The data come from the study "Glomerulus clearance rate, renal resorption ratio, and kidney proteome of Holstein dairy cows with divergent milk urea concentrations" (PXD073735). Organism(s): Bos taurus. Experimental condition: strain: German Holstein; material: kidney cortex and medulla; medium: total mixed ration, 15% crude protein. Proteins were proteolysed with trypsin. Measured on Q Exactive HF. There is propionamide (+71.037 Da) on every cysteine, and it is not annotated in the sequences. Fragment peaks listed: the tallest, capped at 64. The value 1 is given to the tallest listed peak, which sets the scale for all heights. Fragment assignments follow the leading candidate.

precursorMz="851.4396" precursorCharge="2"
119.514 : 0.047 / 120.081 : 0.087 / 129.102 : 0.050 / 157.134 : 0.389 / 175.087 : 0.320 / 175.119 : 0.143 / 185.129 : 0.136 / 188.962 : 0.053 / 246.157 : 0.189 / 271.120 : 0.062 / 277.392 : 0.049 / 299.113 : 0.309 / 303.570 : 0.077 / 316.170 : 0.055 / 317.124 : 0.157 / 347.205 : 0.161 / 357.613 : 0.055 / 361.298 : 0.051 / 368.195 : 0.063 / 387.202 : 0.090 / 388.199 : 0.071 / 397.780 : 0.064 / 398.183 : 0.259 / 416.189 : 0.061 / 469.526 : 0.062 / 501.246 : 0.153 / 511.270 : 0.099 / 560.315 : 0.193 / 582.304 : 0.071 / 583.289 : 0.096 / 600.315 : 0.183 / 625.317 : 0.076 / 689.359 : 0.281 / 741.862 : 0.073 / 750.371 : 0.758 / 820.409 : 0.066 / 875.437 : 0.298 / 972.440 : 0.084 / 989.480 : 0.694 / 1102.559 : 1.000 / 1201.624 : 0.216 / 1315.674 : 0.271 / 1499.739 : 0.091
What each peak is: 157.134: a2; 175.119: y1; 185.129: b2; 246.157: y2; 317.124: internal W[Oxidation]N; 347.205: y3; 387.202: b3; 501.246: b4; 560.315: y5; 582.304: b5-H2O; 583.289: b5-NH3; 600.315: b5; 689.359: y6; 750.371: y12-H2O^2; 875.437: y7; 989.480: y8; 1102.559: y9; 1201.624: y10; 1315.674: y11; 1499.739: y12-H2O
Candidate peptides:
1) AIW[Oxidation]NVINWENVTAR, fairly confident, 90%
PTMs: oxidation on W3
Formula: C77H116N22O22
Bond coverage: 11 of 13
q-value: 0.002
Source protein: Superoxide dismutase [Mn], mitochondrial (SOD2, P41976)
Taxon: Bos taurus
Residues the ladder does not order: A1-I2, N10-V11